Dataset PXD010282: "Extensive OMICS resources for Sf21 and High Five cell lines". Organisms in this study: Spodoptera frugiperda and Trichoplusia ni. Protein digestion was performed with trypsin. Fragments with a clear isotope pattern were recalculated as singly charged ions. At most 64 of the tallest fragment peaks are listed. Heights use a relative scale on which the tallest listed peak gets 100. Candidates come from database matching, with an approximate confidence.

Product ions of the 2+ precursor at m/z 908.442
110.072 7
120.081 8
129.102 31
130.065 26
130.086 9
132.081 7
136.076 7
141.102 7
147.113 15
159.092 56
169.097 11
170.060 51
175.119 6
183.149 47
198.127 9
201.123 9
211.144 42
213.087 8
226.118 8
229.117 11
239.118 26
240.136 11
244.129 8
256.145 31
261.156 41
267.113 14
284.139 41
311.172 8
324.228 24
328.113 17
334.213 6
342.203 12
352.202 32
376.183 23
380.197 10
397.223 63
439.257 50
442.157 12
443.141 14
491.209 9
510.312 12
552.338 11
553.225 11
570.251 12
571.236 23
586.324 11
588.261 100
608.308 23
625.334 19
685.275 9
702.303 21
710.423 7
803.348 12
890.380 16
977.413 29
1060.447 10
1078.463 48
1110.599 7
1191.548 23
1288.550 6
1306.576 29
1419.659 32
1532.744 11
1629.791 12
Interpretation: WPILDITSSTNPDDNK
Reliability: 0.99
Other possibilities: none
Mods: none
Monoisotopic mass: 1814.8687 Da
Explained intensity: 75%
Bonds covered: 15 of 15
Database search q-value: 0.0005
Interpreted peaks:
y1-H2O: 129.10
y1-NH3: 130.09
y1: 147.11
imm. W: 159.09
int. PI-CO: 183.15
int. LD-CO: 201.12
int. PI: 211.14
int. PD: 213.09
int. LD: 229.12
y2-NH3: 244.13
a2: 256.15
y2: 261.16
b2: 284.14
int. PIL: 324.23
int. PDD: 328.11
int. ILD: 342.20
y3: 376.18
b3: 397.22
int. PILD: 439.26
int. NPDD: 442.16
y4: 491.21
b4: 510.31
int. PILDI: 552.34
y5-H2O: 570.25
y5-NH3: 571.24
y5: 588.26
b5: 625.33
y6-NH3: 685.28
y6: 702.30
y7: 803.35
y8: 890.38
y9: 977.41
y10-H2O: 1060.45
y10: 1078.46
y11: 1191.55
y12: 1306.58
y13: 1419.66
y14: 1532.74
y15: 1629.79